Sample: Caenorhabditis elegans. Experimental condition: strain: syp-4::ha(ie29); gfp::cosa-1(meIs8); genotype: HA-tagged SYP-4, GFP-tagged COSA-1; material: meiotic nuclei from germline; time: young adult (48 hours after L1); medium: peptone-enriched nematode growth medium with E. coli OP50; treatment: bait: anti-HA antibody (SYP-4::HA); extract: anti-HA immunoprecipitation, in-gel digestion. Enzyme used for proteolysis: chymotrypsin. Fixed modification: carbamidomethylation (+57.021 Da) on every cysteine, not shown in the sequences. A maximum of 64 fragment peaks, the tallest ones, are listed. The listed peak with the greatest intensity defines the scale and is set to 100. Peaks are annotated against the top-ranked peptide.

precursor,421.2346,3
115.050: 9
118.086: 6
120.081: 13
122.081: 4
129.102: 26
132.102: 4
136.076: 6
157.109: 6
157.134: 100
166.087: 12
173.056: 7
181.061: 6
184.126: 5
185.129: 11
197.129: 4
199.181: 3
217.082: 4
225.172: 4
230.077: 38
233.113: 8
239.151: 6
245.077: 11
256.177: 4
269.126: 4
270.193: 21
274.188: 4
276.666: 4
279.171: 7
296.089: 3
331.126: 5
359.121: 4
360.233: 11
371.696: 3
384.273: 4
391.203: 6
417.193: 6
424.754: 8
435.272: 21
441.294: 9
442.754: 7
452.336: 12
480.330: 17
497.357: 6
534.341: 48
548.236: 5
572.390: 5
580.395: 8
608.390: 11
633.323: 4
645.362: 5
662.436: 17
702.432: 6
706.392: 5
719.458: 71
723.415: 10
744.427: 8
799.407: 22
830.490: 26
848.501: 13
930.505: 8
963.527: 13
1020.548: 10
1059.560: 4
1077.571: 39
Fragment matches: 166.087 y1, 279.171 y2, 435.272 y3, 534.341 y4, 662.436 y5, 719.458 y6, 360.233 y6^2, 848.501 y7, 424.754 y7^2, 963.527 y8, 1020.548 y9, 1077.571 y10, 185.129 b2, 702.432 y6-NH3, 830.490 y7-H2O, 1059.560 y10-H2O, 157.134 a2, 115.050 internal GG, 173.056 internal GD, 217.082 internal DE-CO, 230.077 internal GGD, 245.077 internal DE, 256.177 internal VR, 270.193 internal RI, 359.121 internal GGDE, 384.273 internal KVR, 441.294 internal GKVR, 497.357 internal KVRI, 120.081 imm(F)
Sequences that fit:
- AIGGDEGKVRIF (almost certain, 99%)
Modified residues: none; Elemental formula: C56H92N16O17; Monoisotopic mass: 1260.6826 Da; Precursor mass error: -0.5 ppm; Explained intensity: 69%; Protein match: U3 small nucleolar RNA-associated protein 15 homolog (CELE_Y23H5B.5, Q9N477); Protein positions: 98-109; Protein's organism: Caenorhabditis elegans; Neutral mass: 1260.682 Da; Order not shown by the fragments: A1-I2